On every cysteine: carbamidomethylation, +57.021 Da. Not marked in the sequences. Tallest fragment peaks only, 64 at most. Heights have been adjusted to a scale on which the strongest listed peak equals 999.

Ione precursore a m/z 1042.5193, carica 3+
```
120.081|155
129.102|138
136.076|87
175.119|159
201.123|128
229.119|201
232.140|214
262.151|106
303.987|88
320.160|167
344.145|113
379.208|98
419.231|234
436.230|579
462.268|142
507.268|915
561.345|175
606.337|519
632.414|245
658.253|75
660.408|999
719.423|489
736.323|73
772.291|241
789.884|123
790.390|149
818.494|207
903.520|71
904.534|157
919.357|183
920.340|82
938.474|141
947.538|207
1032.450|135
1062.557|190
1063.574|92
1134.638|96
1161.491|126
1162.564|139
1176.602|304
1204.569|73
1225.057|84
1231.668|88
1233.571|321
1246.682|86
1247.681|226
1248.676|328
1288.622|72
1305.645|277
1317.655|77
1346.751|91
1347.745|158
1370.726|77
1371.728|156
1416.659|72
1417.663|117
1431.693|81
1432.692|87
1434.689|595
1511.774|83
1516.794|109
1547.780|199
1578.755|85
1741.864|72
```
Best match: KITAFVPN(+0.98)DGCLNFIEENDEVLVAGFGR, 0.95
Modified residues: deamidation on N8 | Formula: C139H213N35O45S | Calculated mass: 3124.5176 Da | Mass error: +5.9 ppm | Matched intensity: 71% | Backbone bonds with an ion: 19 of 27 | Measured neutral mass: 3124.536 Da
Peak assignments:
660.408 b6
507.268 y5
1434.689 y13
436.230 y4
606.337 y6
719.423 y7
1233.571 y22++
1176.602 y11
1305.645 y12
632.414 a6
419.231 internal TAFV
232.140 y2
947.538 y9
818.494 y8
229.119 internal EV
1547.780 y14
1062.557 y10
561.345 b5
320.160 internal TAF
175.119 y1
120.081 F immonium
790.390 b14++ iso1
201.123 internal EV-CO
789.884 b14++
1417.663 y13-NH3
344.145 internal DEV
379.208 y3
1432.692 b13 iso1
1578.755 b14
1225.057 y22-NH3++
1431.693 b13
1317.655 b12
658.253 internal PN(+0.98)DGCL
1204.569 b11
1416.659 y13-H2O
1288.622 y12-NH3

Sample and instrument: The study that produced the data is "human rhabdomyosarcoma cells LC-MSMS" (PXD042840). The sample comes from Homo sapiens. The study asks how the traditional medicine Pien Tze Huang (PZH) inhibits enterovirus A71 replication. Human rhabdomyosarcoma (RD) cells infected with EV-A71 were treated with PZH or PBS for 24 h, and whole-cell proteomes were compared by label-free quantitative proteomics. The enzyme used for digestion was trypsin. Acquired on Q Exactive HF with HCD.